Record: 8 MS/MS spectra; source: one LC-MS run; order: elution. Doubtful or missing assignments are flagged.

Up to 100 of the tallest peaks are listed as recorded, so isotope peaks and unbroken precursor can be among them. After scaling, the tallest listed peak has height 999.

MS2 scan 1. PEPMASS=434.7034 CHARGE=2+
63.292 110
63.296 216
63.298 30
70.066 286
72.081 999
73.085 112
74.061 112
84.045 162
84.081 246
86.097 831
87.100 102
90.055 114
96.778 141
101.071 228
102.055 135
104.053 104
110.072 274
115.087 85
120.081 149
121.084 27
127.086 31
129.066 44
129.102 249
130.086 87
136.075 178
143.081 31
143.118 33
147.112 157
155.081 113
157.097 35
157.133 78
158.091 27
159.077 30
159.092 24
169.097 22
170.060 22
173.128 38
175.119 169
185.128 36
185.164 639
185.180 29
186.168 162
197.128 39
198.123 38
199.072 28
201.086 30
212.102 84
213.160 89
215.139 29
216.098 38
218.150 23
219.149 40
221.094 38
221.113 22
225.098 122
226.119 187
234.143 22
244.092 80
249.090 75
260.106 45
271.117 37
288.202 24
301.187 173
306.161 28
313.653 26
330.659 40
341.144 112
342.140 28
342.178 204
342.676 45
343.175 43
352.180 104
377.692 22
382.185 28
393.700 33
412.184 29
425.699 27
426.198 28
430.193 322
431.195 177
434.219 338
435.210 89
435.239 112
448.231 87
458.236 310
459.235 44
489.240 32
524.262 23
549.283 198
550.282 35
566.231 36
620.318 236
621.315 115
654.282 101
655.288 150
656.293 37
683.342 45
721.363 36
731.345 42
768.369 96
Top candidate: M(+15.99)TATC(+57.02)LR
Estimated probability: 90%
Mass error: -2.3 ppm | Matched intensity: 21% | Bond coverage: 6 of 6 | Residues whose order the peaks leave open: none
Explained peaks: {"86.10": "imm(L/I)", "620.32": "y5", "549.28": "y4", "175.12": "y1", "621.32": "y5 isotope", "74.06": "imm(T)", "104.05": "imm(M)", "352.18": "y6-H2O²⁺", "87.10": "imm(L/I) isotope", "448.23": "y3", "249.09": "b2", "221.09": "a2", "721.36": "y6", "550.28": "y4 isotope", "426.20": "prec-H2O²⁺ isotope", "158.09": "y1-NH3", "425.70": "prec-H2O²⁺", "288.20": "y2"}

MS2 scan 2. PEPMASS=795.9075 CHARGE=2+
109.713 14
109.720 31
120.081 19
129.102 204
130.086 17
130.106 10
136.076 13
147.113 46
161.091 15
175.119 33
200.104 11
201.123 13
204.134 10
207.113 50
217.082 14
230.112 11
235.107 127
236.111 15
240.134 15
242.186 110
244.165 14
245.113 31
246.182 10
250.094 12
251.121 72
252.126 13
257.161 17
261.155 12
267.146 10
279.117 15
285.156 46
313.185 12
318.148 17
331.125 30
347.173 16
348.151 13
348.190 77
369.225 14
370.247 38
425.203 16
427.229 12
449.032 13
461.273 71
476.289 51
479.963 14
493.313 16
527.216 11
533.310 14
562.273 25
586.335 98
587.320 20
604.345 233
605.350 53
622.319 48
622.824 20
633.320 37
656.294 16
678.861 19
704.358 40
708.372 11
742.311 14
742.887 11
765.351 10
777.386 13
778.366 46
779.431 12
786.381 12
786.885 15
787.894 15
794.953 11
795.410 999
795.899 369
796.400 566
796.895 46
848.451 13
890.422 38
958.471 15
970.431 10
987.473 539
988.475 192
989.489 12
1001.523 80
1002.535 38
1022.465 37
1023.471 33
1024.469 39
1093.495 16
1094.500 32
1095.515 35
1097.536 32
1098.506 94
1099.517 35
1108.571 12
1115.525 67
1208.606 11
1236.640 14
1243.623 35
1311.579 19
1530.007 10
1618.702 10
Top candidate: AYLKQPGEAGDSQVK
Estimated probability: 99%
Mass error: -2.8 ppm | Matched intensity: 44% | Bond coverage: 10 of 14 | Residues whose order the peaks leave open: A1-Y2, G7-E8, G10-D11, S12-Q13
Explained peaks: {"987.47": "y10", "604.35": "b5", "129.10": "y1-H2O", "988.48": "y10 isotope", "235.11": "b2", "242.19": "internal LK", "586.34": "b5-H2O", "1098.51": "y11-NH3", "348.19": "b3", "461.27": "y4", "1115.53": "y11", "605.35": "b5 isotope", "476.29": "b4", "207.11": "a2", "622.32": "y12²⁺", "147.11": "y1", "704.36": "y7", "370.25": "internal LKQ", "890.42": "y9", "633.32": "y6", "1099.52": "y11-NH3 isotope", "1243.62": "y12", "1097.54": "y11-H2O", "331.13": "internal DSQ", "622.82": "y12²⁺ isotope", "587.32": "b5-NH3", "678.86": "y13²⁺", "257.16": "internal KQ", "130.09": "y1-NH3", "236.11": "b2 isotope", "533.31": "internal YLKQ", "136.08": "imm(Y)", "246.18": "y2", "130.11": "y1-H2O isotope", "970.43": "y10-NH3"}

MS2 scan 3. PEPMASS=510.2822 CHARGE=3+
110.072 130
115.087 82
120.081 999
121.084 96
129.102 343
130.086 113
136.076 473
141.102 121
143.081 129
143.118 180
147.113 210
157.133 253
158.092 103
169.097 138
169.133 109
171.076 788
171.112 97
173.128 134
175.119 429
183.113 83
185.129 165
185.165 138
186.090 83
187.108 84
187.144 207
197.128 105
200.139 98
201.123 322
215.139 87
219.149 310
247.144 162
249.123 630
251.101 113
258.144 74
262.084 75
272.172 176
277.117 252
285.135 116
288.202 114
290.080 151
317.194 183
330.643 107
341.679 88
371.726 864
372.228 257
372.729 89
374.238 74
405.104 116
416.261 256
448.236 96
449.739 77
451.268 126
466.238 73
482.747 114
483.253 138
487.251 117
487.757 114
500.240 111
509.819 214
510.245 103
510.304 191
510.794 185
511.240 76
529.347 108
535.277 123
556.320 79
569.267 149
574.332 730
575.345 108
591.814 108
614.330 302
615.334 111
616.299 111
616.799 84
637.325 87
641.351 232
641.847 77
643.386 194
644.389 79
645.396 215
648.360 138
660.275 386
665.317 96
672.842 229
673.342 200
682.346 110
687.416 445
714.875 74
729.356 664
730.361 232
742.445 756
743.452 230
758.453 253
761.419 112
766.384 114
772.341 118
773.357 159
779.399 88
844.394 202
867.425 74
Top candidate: VFVINGHGGNIATTK at M+1
Estimated probability: 90%
Matched intensity: 17% | Bond coverage: 7 of 14 | Residues whose order the peaks leave open: N5-G6, G8-T14
Explained peaks: {"120.08": "imm(F)", "129.10": "y1-H2O", "219.15": "a2", "641.35": "y13²⁺", "147.11": "y1", "247.14": "b2", "110.07": "imm(H)", "535.28": "y11²⁺", "130.09": "y1-NH3", "761.42": "y8", "682.35": "b14-H2O²⁺", "591.81": "y12²⁺", "121.08": "imm(F) isotope", "556.32": "b5-NH3", "449.74": "y9²⁺", "641.85": "y13²⁺ isotope", "714.88": "y14²⁺"}

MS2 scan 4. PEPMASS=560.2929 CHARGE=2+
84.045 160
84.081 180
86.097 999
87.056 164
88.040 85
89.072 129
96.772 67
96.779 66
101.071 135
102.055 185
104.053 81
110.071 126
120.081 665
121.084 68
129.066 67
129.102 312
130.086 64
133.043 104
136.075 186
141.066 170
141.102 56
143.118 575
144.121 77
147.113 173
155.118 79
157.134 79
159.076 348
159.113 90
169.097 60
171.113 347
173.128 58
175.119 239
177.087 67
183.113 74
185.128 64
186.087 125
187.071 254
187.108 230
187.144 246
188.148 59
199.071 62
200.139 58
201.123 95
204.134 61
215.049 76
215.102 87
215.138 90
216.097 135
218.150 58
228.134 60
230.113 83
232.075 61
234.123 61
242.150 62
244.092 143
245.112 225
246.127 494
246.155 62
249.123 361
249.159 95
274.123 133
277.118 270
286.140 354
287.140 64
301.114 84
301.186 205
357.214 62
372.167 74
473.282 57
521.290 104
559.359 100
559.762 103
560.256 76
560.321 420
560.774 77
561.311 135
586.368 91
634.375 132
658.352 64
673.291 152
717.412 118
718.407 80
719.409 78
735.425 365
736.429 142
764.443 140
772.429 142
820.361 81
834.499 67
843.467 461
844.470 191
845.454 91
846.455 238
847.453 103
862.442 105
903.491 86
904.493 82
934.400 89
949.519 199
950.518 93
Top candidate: FEAGELQVAR
Estimated probability: 90%
Mass error: -0.7 ppm | Matched intensity: 26% | Bond coverage: 6 of 9 | Residues whose order the peaks leave open: F1-E2, G4-E5, Q7-V8
Explained peaks: {"86.10": "imm(L/I)", "120.08": "imm(F)", "843.47": "y8", "249.12": "a2", "277.12": "b2", "175.12": "y1", "844.47": "y8 isotope", "102.06": "imm(E)", "84.05": "imm(E-H2O)", "772.43": "y7", "101.07": "imm(Q)", "586.37": "y5", "121.08": "imm(F) isotope", "246.16": "y2", "473.28": "y4"}

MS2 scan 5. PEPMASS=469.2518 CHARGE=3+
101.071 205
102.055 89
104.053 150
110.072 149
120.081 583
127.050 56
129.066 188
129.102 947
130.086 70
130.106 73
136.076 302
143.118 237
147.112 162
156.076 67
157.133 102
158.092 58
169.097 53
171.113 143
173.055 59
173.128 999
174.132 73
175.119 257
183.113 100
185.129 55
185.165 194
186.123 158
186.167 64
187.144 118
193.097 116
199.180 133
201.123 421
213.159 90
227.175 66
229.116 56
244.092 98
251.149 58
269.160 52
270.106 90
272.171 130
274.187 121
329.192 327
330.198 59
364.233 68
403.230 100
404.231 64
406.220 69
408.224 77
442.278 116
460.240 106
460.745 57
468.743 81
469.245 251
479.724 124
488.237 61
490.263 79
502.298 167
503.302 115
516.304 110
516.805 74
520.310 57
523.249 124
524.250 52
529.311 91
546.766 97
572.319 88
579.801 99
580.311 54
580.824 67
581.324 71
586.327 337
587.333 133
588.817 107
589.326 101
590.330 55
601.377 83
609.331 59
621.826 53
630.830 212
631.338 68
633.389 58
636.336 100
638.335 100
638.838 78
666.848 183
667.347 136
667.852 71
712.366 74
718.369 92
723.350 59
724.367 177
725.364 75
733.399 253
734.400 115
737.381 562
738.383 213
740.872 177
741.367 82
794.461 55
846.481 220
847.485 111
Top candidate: AGDEGKLFGSIGPR at M+2
Estimated probability: 99%
Matched intensity: 30% | Bond coverage: 12 of 13 | Residues whose order the peaks leave open: G5-K6
Explained peaks: {"120.08": "imm(F)", "586.33": "y6", "329.19": "y3", "175.12": "y1", "733.40": "y7", "846.48": "y8", "101.07": "a2", "129.07": "b2", "666.85": "y13²⁺", "667.35": "y13²⁺ isotope", "587.33": "y6 isotope", "272.17": "y2", "442.28": "y4", "734.40": "y7 isotope", "847.49": "y8 isotope", "516.30": "y10²⁺", "638.34": "y12²⁺", "244.09": "b3", "529.31": "y5", "102.06": "imm(E)", "638.84": "y12²⁺ isotope", "516.81": "y10²⁺ isotope", "581.32": "y11²⁺ isotope", "667.85": "y13²⁺ 2nd isotope", "580.82": "y11²⁺", "330.20": "y3 isotope", "158.09": "y1-NH3"}

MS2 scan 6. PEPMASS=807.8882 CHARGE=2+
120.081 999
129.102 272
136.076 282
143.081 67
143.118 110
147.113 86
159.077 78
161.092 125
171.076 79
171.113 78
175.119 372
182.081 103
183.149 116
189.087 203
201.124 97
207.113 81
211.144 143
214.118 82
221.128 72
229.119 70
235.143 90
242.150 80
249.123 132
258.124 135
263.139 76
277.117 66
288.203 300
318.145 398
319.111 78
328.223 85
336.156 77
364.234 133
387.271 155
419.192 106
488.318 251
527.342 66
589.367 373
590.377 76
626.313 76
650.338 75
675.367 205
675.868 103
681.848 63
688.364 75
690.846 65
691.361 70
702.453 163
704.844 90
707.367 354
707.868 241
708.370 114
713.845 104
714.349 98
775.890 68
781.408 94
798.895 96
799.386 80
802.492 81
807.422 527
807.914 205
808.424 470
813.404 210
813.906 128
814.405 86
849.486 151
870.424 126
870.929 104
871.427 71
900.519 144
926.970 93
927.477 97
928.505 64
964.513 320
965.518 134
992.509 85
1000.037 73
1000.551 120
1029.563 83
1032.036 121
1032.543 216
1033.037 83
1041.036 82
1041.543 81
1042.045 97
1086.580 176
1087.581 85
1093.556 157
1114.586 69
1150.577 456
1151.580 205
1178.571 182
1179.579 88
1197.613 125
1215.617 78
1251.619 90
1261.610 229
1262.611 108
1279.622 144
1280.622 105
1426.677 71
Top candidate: TSFT(+27.99)GEDM(+15.99)LTTVLR
Estimated probability: 90%
Mass error: +0.7 ppm | Matched intensity: 46% | Bond coverage: 12 of 13 | Residues whose order the peaks leave open: T1-S2
Explained peaks: {"120.08": "imm(F)", "1150.58": "y10", "318.15": "b3-H2O", "589.37": "y5", "175.12": "y1", "964.51": "y8", "288.20": "y2", "488.32": "y4", "1261.61": "y11-H2O", "1151.58": "y10 isotope", "189.09": "b2", "1086.58": "y10-CH4SO", "702.45": "y6", "1093.56": "y9", "387.27": "y3", "849.49": "y7", "900.52": "y8-CH4SO", "1279.62": "y11", "965.52": "y8 isotope", "249.12": "internal FT(+27.99)-CO", "161.09": "a2", "1262.61": "y11-H2O isotope", "1280.62": "y11 isotope", "713.85": "y12²⁺", "714.35": "y12²⁺ isotope", "201.12": "internal TV", "704.84": "y12-H2O²⁺", "1087.58": "y10-CH4SO isotope", "1029.56": "y9-CH4SO", "171.08": "b2-H2O", "1215.62": "y11-CH4SO", "336.16": "b3", "1426.68": "y12", "775.89": "prec-CH4SO²⁺", "277.12": "internal FT(+27.99)", "681.85": "y12-CH4SO²⁺"}

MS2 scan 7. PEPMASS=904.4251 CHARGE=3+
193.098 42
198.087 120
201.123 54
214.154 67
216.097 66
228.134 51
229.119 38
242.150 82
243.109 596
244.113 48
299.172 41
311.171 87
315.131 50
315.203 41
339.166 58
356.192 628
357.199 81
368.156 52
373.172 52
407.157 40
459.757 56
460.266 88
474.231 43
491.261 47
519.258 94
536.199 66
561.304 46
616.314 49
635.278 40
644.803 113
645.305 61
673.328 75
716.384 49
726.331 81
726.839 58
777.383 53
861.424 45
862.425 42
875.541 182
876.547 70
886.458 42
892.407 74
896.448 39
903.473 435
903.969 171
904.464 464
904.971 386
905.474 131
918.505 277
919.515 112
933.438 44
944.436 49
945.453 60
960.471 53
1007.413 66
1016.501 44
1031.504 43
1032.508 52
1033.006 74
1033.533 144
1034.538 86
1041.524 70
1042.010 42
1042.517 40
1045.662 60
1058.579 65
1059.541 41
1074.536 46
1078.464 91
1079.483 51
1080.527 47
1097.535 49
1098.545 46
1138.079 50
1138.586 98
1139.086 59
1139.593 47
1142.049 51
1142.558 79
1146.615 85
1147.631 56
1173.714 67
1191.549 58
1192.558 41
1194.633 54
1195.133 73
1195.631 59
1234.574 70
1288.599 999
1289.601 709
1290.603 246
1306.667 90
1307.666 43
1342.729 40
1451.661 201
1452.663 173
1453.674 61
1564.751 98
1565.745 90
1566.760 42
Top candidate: TSEETNDVQAVM(+15.99)DGALDPFIDASLR at M+1
Estimated probability: 60%
Explained peaks: {"918.51": "y8", "1033.53": "y9", "919.52": "y8 isotope", "1034.54": "y9 isotope", "1146.62": "y10", "459.76": "y8²⁺", "561.30": "y5", "1016.50": "y9-NH3"}

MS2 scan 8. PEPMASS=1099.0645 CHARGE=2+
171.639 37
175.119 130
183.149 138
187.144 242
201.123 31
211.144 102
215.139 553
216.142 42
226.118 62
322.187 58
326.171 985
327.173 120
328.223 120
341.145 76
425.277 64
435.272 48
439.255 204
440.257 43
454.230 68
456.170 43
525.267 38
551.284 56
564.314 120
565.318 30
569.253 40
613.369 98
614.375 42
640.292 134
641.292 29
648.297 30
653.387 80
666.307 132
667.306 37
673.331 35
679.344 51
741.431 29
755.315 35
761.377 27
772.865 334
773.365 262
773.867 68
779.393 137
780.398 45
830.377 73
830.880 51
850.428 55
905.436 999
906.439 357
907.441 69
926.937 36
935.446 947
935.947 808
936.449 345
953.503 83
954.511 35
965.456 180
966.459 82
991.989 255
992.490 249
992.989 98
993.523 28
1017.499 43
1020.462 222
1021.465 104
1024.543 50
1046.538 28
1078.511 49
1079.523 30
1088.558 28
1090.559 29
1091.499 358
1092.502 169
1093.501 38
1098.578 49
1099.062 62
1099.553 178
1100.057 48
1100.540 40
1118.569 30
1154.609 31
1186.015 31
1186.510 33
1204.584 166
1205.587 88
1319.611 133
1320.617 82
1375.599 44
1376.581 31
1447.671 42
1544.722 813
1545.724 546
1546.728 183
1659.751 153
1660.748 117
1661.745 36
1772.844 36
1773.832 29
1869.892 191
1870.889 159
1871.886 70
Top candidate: TLLPLDPQDIADPEDEIFR
Estimated probability: 90%
Mass error: +8.8 ppm | Matched intensity: 87% | Bond coverage: 16 of 18 | Residues whose order the peaks leave open: T1-L2, P13-E14
Explained peaks: {"905.44": "y7", "326.17": "internal PLD", "935.45": "y16²⁺", "1544.72": "y13", "935.95": "y16²⁺ isotope", "215.14": "b2", "1545.72": "y13 isotope", "1091.50": "y9", "906.44": "y7 isotope", "936.45": "y16²⁺ 2nd isotope", "772.87": "y13²⁺", "773.37": "y13²⁺ isotope", "991.99": "y17²⁺", "992.49": "y17²⁺ isotope", "187.14": "a2", "1020.46": "y8", "439.26": "internal LPLD", "1869.89": "y16", "1546.73": "y13 2nd isotope", "1092.50": "y9 isotope", "1204.58": "y10", "1870.89": "y16 isotope", "1659.75": "y14", "183.15": "internal LP-CO", "640.29": "internal PQDIAD", "1319.61": "y11", "666.31": "internal PLDPQD", "175.12": "y1", "564.31": "y4", "328.22": "b3", "327.17": "internal PLD isotope", "1660.75": "y14 isotope", "1021.47": "y8 isotope", "211.14": "internal LP", "992.99": "y17²⁺ 2nd isotope", "1205.59": "y10 isotope", "1320.62": "y11 isotope", "653.39": "b6", "341.15": "internal DPQ", "830.38": "y14²⁺", "1871.89": "y16 2nd isotope", "907.44": "y7 2nd isotope", "454.23": "internal LDPQ", "773.87": "y13²⁺ 2nd isotope", "425.28": "b4", "226.12": "internal PQ", "322.19": "y2", "551.28": "internal PLDPQ", "830.88": "y14²⁺ isotope", "679.34": "y5", "435.27": "y3", "440.26": "internal LPLD isotope", "456.17": "internal DPQD", "216.14": "b2 isotope", "1447.67": "y12", "1093.50": "y9 2nd isotope", "525.27": "internal PQDIA", "667.31": "internal PLDPQD isotope", "926.94": "y16-NH3²⁺", "1772.84": "y15", "1661.75": "y14 2nd isotope", "565.32": "y4 isotope", "641.29": "internal PQDIAD isotope", "993.52": "b9"}

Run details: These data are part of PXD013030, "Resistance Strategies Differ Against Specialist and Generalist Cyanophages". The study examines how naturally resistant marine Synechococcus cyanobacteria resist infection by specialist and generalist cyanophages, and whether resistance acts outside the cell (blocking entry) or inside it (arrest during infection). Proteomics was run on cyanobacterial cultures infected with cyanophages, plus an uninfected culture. Sample details: organism: Synechococcus; treatment: cyanophage infection. The digesting enzyme was trypsin. Recorded with HCD fragmentation (instrument: Q Exactive).